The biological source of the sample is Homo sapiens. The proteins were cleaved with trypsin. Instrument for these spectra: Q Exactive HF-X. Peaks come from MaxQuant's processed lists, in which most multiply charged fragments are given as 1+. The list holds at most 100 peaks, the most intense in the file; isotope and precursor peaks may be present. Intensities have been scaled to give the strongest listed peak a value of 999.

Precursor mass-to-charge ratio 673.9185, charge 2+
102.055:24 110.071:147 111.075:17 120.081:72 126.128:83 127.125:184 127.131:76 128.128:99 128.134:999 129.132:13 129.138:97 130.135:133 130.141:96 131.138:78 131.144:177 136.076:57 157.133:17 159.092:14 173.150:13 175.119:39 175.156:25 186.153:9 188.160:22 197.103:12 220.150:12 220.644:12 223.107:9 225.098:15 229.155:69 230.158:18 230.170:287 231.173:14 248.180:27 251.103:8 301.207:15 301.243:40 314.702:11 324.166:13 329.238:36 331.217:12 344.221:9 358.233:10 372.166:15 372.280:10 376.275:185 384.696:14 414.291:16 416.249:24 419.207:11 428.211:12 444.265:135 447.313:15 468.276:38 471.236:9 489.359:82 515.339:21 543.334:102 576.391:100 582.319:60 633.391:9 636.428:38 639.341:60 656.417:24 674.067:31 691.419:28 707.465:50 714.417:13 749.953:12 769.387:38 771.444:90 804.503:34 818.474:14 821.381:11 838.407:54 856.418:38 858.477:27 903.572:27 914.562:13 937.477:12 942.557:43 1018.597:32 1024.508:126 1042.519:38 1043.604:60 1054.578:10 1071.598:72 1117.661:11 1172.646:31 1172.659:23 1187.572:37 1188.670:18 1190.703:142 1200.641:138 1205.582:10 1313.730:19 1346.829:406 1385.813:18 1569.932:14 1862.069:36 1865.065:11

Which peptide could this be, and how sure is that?
[TMT6plex]-VDVLDSIK[TMT6plex] [99%]

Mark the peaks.
tag reporter (128.134); precursor (1346.829); whole tag (230.170); y1 (376.275); tag reporter (127.125); tag reporter (131.144); b2 (444.265); tag reporter (130.135); b3 (543.334); y3 (576.391); tag reporter (128.128); tag reporter (129.138); tag reporter (130.141); b5 (771.444); tag reporter (126.128); y2 (489.359); tag reporter (131.138); tag reporter (127.131); a1 (301.243); b1 (329.238); y5 (804.503); y7 (1018.597); y4 (691.419); b6 (858.477); y6 (903.572); b4 (656.417); a3 (515.339); whole tag+i (231.173); tag reporter (129.132)

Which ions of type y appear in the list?
y1, y2, y3, y4, y5, y6 and y7.